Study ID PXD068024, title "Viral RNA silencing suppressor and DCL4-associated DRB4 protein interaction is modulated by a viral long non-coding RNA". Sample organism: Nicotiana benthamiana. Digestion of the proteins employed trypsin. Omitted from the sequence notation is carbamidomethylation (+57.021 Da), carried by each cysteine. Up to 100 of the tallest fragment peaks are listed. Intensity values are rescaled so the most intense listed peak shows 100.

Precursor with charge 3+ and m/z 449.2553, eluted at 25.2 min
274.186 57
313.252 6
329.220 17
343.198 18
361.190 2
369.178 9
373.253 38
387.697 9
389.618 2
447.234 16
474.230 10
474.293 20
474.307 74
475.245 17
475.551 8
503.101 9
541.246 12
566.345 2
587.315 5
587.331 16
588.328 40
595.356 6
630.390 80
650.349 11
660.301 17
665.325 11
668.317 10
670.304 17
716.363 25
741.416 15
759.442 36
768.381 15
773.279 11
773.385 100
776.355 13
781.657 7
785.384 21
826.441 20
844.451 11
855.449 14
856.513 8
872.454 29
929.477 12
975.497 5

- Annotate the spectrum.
  274.186 = y2 | 373.253 = y3 | 474.307 = y4 | 630.390 = y6 | 759.442 = y7 | 343.198 = b3 | 474.230 = b4 | 587.315 = b5 | 716.363 = b6 | 773.385 = b7 | 872.454 = b8 | 741.416 = y7-H2O

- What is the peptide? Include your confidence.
  - KVDMLEGVTVVR | 0.99

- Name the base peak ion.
  Ion: b7. m/z: 773.385. Corresponds to the first 7 residues (KVDMLEG), charge 1+.

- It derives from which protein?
  60S ribosomal protein L9-1-like (LOC104225511, A0A1U7WMZ3, Nicotiana sylvestris), residues 128 to 139 (shared; other genes: 2).